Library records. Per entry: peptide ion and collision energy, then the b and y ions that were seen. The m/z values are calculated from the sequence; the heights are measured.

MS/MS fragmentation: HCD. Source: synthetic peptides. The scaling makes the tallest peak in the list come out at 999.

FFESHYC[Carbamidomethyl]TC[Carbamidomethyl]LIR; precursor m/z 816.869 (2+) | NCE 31
175.119, 324 "y1"
295.144, 163 "b2"
561.763, 359 "y8++"
605.279, 195 "y9++"
662.365, 135 "y5"
669.800, 109 "y10++"
743.334, 162 "y11++"
822.396, 513 "y6"
985.459, 999 "y7"
1122.518, 330 "y8"
1209.550, 182 "y9"

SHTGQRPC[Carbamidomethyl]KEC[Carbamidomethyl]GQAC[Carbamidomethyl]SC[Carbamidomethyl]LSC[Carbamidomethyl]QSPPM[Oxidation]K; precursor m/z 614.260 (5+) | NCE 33
147.113, 184 "y1"
225.098, 732 "b2"
244.631, 157 "y4++"
294.148, 88 "y2"
326.146, 111 "b3"
391.201, 445 "y3"
432.191, 94 "y7++"
488.254, 999 "y4"
533.237, 157 "b14+++"
575.286, 506 "y5"
586.580, 216 "b15+++"
615.591, 256 "b16+++"
703.344, 181 "y6"
763.833, 130 "b13++"
799.352, 459 "b14++"
863.375, 217 "y7"
879.367, 198 "b15++"
922.883, 163 "b16++"
950.407, 276 "y8"
1002.898, 144 "b17++"

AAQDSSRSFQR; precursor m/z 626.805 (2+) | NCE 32
143.081, 91 "b2"
175.119, 340 "y1"
271.140, 47 "b3"
386.167, 39 "b4"
390.709, 41 "y6++"
434.225, 999 "y7++"
450.246, 37 "y3"
491.739, 43 "y8++"
537.278, 122 "y4"
555.768, 72 "y9++"
591.286, 50 "y10++"
716.332, 41 "b7"
803.364, 45 "b8"
950.433, 43 "b9"
982.470, 34 "y8"
1078.491, 210 "b10"

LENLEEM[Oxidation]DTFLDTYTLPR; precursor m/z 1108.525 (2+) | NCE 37
175.119, 210 "y1"
243.134, 895 "b2"
272.172, 523 "y2"
357.177, 638 "b3"
385.256, 124 "y3"
486.303, 126 "y4"
750.414, 999 "y6"
865.441, 430 "y7"
978.525, 310 "y8"
1125.594, 392 "y9"
1226.642, 316 "y10"
1341.668, 117 "y11"

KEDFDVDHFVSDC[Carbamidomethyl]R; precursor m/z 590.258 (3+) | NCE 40
175.119, 181 "y1"
258.145, 34 "b2"
335.150, 999 "y2"
373.172, 41 "b3"
450.177, 34 "y3"
460.706, 57 "y7++"
493.714, 40 "b8++"
518.219, 24 "y8++"
520.240, 13 "b4"
537.209, 200 "y4"
567.753, 22 "y9++"
625.267, 16 "y10++"
635.267, 47 "b5"
636.277, 322 "y5"
698.801, 14 "y11++"
734.336, 20 "b6"
756.315, 11 "y12++"
783.345, 295 "y6"
820.836, 8 "y13++"
849.362, 126 "b7"
920.404, 106 "y7"
986.421, 20 "b8"
1035.431, 53 "y8"
1134.500, 11 "y9"
1249.527, 7 "y10"

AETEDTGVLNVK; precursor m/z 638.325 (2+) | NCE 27
147.113, 385 "y1"
201.087, 933 "b2"
246.181, 137 "y2"
302.135, 346 "b3"
360.224, 281 "y3"
473.308, 351 "y4"
538.285, 455 "y10++"
546.204, 87 "b5"
572.377, 95 "y5"
629.398, 234 "y6"
730.446, 439 "y7"
845.473, 999 "y8"
974.515, 419 "y9"
1075.563, 832 "y10"

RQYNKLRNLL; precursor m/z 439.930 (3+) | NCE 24
132.102, 342 "y1"
245.186, 56 "y2"
281.640, 27 "b4++"
285.167, 148 "b2"
314.711, 46 "y5++"
345.688, 32 "b5++"
378.758, 149 "y6++"
402.230, 556 "b6++"
435.780, 35 "y7++"
448.230, 265 "b3"
480.280, 86 "b7++"
515.330, 336 "y4"
537.302, 381 "b8++"
562.273, 344 "b4"
581.341, 13 "y9++"
593.844, 999 "b9++"
628.414, 688 "y5"
690.368, 137 "b5"
756.509, 113 "y6"
870.552, 17 "y7"

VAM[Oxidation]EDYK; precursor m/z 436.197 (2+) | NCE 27
147.113, 293 "y1"
171.113, 441 "b2"
310.176, 600 "y2"
386.663, 100 "y6++"
425.203, 99 "y3"
554.246, 111 "y4"
701.281, 683 "y5"
772.318, 999 "y6"

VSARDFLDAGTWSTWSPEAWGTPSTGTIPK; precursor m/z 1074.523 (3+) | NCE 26
147.113, 45 "y1"
187.108, 21 "b2"
244.166, 761 "y2"
357.250, 71 "y3"
400.729, 37 "y8++"
414.246, 29 "b4"
515.319, 75 "y5"
529.273, 34 "b5"
567.283, 66 "b11++"
616.366, 65 "y6"
660.323, 78 "b12++"
676.341, 31 "b6"
703.839, 67 "b13++"
721.370, 669 "y14++"
754.362, 45 "b14++"
764.886, 165 "y15++"
789.425, 196 "b7"
800.451, 845 "y8"
847.402, 53 "b15++"
857.925, 27 "y16++"
890.918, 143 "b16++"
901.499, 211 "y9"
904.452, 274 "b8"
958.520, 999 "y10"
975.489, 213 "b9"
1032.511, 87 "b10"
1039.484, 60 "b19++"
1124.039, 68 "y21++"
1132.524, 34 "b20++"
1133.559, 272 "b11"
1144.600, 473 "y11"
1215.637, 182 "y12"
1303.601, 32 "b24++"
1319.638, 175 "b12"
1344.679, 43 "y13"
1406.670, 167 "b13"
1441.732, 803 "y14"
1489.701, 92 "b28++"
1507.718, 144 "b14"
1528.764, 309 "y15"
1693.797, 107 "b15"
1714.844, 57 "y16"
1780.829, 163 "b16"
1815.891, 27 "y17"

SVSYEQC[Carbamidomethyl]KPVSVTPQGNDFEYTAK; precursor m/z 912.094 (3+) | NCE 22
147.113, 13 "y1"
187.108, 107 "b2"
218.150, 19 "y2"
274.140, 50 "b3"
319.198, 29 "y3"
437.203, 13 "b4"
482.261, 24 "y4"
491.719, 6 "b8++"
540.245, 11 "b9++"
566.246, 36 "b5"
586.765, 12 "y10++"
589.779, 32 "b10++"
611.304, 14 "y5"
633.295, 52 "b11++"
635.291, 999 "y11++"
682.829, 41 "b12++"
685.815, 235 "y12++"
694.304, 24 "b6"
733.353, 211 "b13++"
735.349, 9 "y13++"
758.372, 22 "y6"
778.865, 20 "y14++"
781.880, 14 "b14++"
845.909, 7 "b15++"
854.335, 20 "b7"
873.399, 15 "y7"
874.420, 13 "b16++"
876.926, 21 "y16++"
940.973, 18 "y17++"
982.430, 25 "b8"
987.442, 17 "y8"
1020.988, 20 "y18++"
1044.463, 67 "y9"
1062.489, 3 "b19++"
1079.483, 6 "b9"
1085.018, 20 "y19++"
1127.010, 2 "b20++"
1149.539, 31 "y20++"
1172.522, 19 "y10"
1178.551, 45 "b10"
1231.071, 18 "y21++"
1265.583, 20 "b11"
1269.575, 424 "y11"
1274.587, 53 "y22++"
1364.651, 48 "b12"
1370.622, 68 "y12"
1465.699, 120 "b13"
1469.691, 5 "y13"
1556.723, 7 "y14"

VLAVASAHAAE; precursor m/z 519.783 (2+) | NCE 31
148.060, 97 "y1"
213.160, 976 "b2"
219.098, 24 "y2"
284.197, 680 "b3"
290.135, 6 "y3"
328.654, 9 "y7++"
378.188, 29 "y8++"
383.265, 81 "b4"
410.737, 8 "b9++"
413.706, 13 "y9++"
427.194, 177 "y4"
446.256, 10 "b10++"
454.302, 17 "b5"
470.248, 18 "y10++"
498.231, 69 "y5"
585.263, 233 "y6"
656.300, 641 "y7"
749.430, 7 "b8"
755.368, 362 "y8"
820.468, 14 "b9"
826.405, 999 "y9"
891.505, 48 "b10"
939.489, 89 "y10"

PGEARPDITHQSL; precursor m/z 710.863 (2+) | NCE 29
110.071, 148 "imm H"
132.102, 55 "y1"
155.081, 12 "b2"
219.134, 16 "y2"
284.124, 37 "b3"
347.193, 114 "y3"
355.161, 14 "b4"
418.717, 5 "b8++"
469.241, 30 "b9++"
484.251, 125 "y4"
511.262, 92 "b5"
537.770, 315 "b10++"
569.304, 57 "y10++"
585.299, 75 "y5"
601.799, 999 "b11++"
633.826, 10 "y11++"
645.315, 460 "b12++"
662.336, 35 "y12++"
698.383, 57 "y6"
723.342, 214 "b7"
836.426, 124 "b8"
910.463, 45 "y8"
937.474, 235 "b9"
1066.564, 8 "y9"
1074.533, 344 "b10"
1137.601, 14 "y10"
1202.591, 6 "b11"
1323.665, 16 "y12"

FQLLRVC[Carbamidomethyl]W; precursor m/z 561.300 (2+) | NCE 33
205.097, 58 "y1"
276.134, 384 "b2"
329.705, 8 "b5++"
365.128, 111 "y2"
389.218, 42 "b3"
464.196, 19 "y3"
502.302, 9 "b4"
620.297, 124 "y4"
658.404, 79 "b5"
733.381, 347 "y5"
757.472, 22 "b6"
846.465, 999 "y6"
917.503, 33 "b7"
974.524, 120 "y7"

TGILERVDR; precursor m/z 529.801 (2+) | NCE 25
159.076, 27 "b2"
175.119, 999 "y1"
272.160, 134 "b3"
273.161, 166 "y4++"
290.146, 25 "y2"
337.683, 10 "y5++"
385.245, 26 "b4"
389.214, 47 "y3"
394.225, 34 "y6++"
442.745, 12 "b8++"
450.767, 40 "y7++"
479.277, 43 "y8++"
514.287, 62 "b5"
545.315, 94 "y4"
670.388, 25 "b6"
769.457, 23 "b7"
787.442, 13 "y6"
884.484, 662 "b8"